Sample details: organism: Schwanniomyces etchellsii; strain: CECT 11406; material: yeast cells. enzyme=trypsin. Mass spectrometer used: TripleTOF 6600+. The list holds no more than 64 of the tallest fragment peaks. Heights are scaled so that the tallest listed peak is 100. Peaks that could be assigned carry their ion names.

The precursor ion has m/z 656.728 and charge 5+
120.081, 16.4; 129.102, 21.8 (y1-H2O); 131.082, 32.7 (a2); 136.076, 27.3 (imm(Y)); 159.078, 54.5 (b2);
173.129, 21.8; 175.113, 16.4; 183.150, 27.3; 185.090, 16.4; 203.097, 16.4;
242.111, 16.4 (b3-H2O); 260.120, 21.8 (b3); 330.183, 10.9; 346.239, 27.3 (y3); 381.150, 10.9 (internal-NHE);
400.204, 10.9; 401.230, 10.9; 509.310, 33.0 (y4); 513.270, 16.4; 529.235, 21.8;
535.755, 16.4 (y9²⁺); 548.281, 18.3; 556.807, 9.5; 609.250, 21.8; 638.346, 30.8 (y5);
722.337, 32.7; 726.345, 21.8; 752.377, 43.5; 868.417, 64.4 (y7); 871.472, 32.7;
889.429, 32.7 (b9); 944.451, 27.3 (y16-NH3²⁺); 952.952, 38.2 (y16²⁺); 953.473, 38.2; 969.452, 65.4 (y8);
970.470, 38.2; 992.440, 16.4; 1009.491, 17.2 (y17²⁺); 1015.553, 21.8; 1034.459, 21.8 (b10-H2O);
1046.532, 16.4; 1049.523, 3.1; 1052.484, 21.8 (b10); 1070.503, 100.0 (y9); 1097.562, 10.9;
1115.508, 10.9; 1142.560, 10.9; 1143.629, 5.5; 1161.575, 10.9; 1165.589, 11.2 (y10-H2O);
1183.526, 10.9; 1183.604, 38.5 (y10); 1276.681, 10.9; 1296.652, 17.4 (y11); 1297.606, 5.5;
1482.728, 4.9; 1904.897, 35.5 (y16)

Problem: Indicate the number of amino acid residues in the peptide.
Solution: Number of residues: 29.

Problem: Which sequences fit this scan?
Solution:
  TGTTVGEKDYPILPNHEMIITTDDEYAKK, probability 99%

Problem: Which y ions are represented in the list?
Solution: y3, y4, y5, y7, y8, y9, y10, y11, y16 and y17.

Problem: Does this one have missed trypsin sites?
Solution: Yes, 2: after K8 and K28.

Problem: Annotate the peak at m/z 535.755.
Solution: Identity of m/z 535.755: y9²⁺ - the last 9 residues (TTDDEYAKK), charge 2+.

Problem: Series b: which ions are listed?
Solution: b2, b3, b9 and b10.